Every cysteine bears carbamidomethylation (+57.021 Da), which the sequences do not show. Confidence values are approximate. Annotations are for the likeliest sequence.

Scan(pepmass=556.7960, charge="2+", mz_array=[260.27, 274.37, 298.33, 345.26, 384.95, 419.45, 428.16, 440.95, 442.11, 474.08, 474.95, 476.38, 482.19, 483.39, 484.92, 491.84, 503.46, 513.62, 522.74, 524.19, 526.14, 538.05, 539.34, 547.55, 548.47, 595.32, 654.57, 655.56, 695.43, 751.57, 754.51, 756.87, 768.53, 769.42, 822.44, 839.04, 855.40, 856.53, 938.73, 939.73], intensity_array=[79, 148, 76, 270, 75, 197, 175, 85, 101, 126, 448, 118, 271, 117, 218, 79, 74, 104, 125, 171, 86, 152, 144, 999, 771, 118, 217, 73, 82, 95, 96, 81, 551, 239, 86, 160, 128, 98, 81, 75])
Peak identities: 274.37 y2+ | 482.19 y4+ | 654.57 y6+ | 768.53 y7+ | 855.40 y8+ | 484.92 y9++ | 513.62 y10++ | 938.73 b10+ | 822.44 b9-NH3+ | 345.26 b4+ or y3+ | 547.55 parent-H2O++ | 483.39 y4+ M+1 | 655.56 y6+ M+1 | 769.42 y7+ M+1
Candidate sequences:
- SGLSNTAHAVR, 99%
Precursor mass error: +3.6 ppm
Bonds covered: 8 of 10
Residues the ladder does not order: T6-A7, H8-A9

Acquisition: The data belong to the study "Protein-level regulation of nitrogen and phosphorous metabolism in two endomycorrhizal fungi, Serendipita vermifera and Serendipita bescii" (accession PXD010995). Sample species: Serendipita vermifera MAFF 305830. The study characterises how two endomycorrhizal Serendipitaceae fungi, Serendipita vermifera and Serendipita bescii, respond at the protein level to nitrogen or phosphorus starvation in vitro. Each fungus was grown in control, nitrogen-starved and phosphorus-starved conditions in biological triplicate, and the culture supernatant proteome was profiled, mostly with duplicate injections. Fungal material lysed in SDS buffer, proteins TCA-precipitated, denatured, reduced and trypsin-digested; peptides analysed by two-dimensional LC-MS/MS on an LTQ Orbitrap. Sample conditions: method: 2D LC-MS/MS, LTQ Orbitrap. Enzyme: trypsin. Fragments were measured at unit resolution, so match them within 0.5 m/z.